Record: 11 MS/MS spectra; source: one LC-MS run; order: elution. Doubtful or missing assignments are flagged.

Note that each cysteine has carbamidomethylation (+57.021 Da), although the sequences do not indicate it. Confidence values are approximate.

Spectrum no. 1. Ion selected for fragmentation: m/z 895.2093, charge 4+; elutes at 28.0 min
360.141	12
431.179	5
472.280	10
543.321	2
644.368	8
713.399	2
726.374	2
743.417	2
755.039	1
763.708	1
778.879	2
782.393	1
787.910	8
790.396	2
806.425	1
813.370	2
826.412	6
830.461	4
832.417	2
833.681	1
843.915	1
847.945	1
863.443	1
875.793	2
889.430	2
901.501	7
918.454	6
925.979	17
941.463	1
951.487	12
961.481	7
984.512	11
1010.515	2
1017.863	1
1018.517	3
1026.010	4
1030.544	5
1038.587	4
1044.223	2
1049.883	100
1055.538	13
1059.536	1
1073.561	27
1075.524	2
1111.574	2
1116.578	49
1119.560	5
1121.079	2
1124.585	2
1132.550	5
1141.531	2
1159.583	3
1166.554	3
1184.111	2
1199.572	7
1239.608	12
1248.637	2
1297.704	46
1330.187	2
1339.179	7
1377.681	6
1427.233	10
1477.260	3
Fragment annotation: y29^3+ 1049.88, y31^3+ 1116.58, y13 1297.70, y30^3+ 1073.56, y20^2+ 1055.54, b3 360.14, y26^3+ 951.49, y27^3+ 984.51, y4 472.28, y6 644.37, b24^2+ 1339.18, y9 901.50, y25^3+ 918.45, y10 1030.54, b4 431.18, b20-NH3^2+ 1132.55, y21^2+ 1119.56, y8 830.46, y32^3+ 1159.58, y7 743.42, y5 543.32, y14^2+ 713.40, b7 726.37, b15^2+ 847.95
Ranking:
#1 TEEAPVVVEEEKKPEAEEEKPAVEASVTAPVEK (99%)
Bond coverage: 19 of 32; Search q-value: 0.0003

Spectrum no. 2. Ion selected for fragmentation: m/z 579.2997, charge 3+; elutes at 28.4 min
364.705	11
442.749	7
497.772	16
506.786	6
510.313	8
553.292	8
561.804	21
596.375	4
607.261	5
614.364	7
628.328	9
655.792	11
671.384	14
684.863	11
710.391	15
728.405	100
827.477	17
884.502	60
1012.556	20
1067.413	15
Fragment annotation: no assignments
Ranking: no reliable match

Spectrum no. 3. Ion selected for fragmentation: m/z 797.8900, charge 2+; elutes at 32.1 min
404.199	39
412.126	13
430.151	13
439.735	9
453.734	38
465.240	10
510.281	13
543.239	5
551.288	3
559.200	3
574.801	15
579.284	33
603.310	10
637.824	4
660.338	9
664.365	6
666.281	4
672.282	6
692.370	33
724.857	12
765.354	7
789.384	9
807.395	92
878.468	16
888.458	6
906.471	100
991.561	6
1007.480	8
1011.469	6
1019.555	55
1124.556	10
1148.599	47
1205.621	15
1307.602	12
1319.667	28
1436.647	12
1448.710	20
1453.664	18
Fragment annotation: no assignments
Ranking: no confident match

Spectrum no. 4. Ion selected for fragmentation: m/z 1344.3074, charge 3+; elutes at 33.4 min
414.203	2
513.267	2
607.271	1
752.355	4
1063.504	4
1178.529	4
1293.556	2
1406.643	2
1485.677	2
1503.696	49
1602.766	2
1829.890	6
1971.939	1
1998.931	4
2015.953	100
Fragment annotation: no assignments
Ranking: not identified

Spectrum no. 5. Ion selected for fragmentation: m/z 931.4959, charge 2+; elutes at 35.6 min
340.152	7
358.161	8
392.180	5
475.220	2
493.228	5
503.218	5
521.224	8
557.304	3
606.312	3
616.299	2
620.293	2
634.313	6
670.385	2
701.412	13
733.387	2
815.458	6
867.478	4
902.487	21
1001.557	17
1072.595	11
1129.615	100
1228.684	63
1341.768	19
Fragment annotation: no assignments
Ranking: unassigned

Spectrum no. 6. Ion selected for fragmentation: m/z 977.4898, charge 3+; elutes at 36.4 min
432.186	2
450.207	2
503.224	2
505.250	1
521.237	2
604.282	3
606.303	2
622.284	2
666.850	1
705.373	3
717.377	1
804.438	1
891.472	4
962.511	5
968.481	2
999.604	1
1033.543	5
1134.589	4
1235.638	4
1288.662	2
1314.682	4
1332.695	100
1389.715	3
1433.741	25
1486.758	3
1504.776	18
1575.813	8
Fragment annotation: no assignments
Ranking: no confident match
Seems to contain ions of: SSGFAATPTTAASVVTGSWR [z=2] - y4 505.25, b6 521.24, y5 606.30, b7 622.28, y6 705.37, y7 804.44, y8 891.47, y9 962.51, y10 1033.54, y11 1134.59, y12 1235.64, y13 1332.70, y14 1433.74, y15 1504.78, y16 1575.81

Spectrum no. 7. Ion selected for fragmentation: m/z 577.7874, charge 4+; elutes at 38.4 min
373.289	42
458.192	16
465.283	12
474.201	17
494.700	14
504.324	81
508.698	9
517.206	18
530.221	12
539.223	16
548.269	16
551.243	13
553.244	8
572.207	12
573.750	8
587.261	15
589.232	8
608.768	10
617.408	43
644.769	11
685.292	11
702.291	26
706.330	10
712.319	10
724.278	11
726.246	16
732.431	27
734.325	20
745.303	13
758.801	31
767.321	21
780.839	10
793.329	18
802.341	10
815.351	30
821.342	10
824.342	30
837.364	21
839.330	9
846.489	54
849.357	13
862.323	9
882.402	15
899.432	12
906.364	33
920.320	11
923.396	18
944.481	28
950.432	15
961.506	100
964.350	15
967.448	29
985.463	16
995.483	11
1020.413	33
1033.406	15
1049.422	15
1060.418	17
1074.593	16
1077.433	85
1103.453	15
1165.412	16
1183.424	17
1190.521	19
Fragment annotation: no assignments
Ranking: no peptide assigned

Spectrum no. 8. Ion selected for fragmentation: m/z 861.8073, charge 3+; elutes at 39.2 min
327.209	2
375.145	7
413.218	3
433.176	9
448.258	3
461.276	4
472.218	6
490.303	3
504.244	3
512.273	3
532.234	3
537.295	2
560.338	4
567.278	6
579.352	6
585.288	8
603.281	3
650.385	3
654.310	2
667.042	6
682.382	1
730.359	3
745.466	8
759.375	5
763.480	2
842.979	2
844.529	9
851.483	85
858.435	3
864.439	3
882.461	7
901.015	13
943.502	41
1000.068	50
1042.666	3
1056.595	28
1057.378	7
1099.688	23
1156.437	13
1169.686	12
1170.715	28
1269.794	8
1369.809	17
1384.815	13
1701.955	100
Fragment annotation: no assignments
Ranking: unidentified

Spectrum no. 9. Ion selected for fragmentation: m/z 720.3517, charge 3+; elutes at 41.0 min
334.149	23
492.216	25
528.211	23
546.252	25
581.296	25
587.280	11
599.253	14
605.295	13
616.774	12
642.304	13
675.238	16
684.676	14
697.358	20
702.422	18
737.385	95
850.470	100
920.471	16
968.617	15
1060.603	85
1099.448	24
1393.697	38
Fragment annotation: no assignments
Ranking: none found

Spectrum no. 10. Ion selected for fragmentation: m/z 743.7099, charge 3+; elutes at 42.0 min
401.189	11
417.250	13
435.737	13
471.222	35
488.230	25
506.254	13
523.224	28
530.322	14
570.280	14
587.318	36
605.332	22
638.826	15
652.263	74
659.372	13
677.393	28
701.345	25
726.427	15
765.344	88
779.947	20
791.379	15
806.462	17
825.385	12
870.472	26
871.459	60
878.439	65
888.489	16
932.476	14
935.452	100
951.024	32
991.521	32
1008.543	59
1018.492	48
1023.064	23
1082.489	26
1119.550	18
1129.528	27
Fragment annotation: y8 935.45, y6 765.34, y5 652.26, y7 878.44, y8-CH4SO 871.46, y9-CH4SO 1018.49, b5-H2O 587.32, y4 523.22, y9 1082.49, y6-CH4SO 701.35, b5 605.33, b8-H2O 888.49, b4 506.25
Ranking:
#1 QLYTVLTSLQM[+15.9949]GLIEDNM[+15.9949]K (90%)
Bond coverage: 8 of 18; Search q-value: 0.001

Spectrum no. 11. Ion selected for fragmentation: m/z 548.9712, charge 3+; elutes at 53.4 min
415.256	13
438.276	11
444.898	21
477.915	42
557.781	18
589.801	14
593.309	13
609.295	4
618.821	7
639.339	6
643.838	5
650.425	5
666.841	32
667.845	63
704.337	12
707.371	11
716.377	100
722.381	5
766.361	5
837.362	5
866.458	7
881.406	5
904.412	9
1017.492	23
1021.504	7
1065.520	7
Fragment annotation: no assignments
Ranking: unidentified

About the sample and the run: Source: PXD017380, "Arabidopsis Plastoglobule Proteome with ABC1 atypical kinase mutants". Taxon: Arabidopsis thaliana. Sample details: strain: Col-0; time: 2.5 weeks growth; medium: soil, 16 hour photoperiod. Protease for the digest: trypsin. MS used: Q Exactive.